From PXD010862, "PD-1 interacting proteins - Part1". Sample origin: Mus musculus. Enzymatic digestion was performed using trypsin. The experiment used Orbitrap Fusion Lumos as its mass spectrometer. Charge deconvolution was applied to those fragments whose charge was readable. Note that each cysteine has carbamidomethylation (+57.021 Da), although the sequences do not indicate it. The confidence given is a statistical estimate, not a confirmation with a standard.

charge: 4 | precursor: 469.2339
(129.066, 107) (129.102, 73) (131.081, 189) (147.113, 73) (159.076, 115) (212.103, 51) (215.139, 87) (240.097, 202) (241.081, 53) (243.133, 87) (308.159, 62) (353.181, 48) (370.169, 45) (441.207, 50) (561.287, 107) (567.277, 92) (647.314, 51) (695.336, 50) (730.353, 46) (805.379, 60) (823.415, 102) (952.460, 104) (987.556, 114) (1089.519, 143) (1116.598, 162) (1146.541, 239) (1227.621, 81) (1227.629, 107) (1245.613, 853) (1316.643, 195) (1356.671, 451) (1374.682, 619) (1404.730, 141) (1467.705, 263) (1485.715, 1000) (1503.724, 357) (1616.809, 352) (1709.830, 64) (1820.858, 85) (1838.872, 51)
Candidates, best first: {"EQLEEEEEAKRNLEK": "90%"}
Modified residues: none; Molecular formula: C77H128N22O32; Calculated mass: 1872.9065 Da; Explained intensity: 53%; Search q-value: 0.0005
Ions assigned: [(129.102, "y1-18"), (147.113, "y1"), (215.139, "int(LE-28)"), (240.097, "b2-18"), (241.081, "b2-17"), (243.133, "int(LE)"), (353.181, "b3-18"), (987.556, "y8"), (1116.598, "y9"), (1227.629, "y10-18"), (1356.671, "y11-18"), (1374.682, "y11"), (1485.715, "y12-18"), (1503.724, "y12"), (1616.809, "y13")]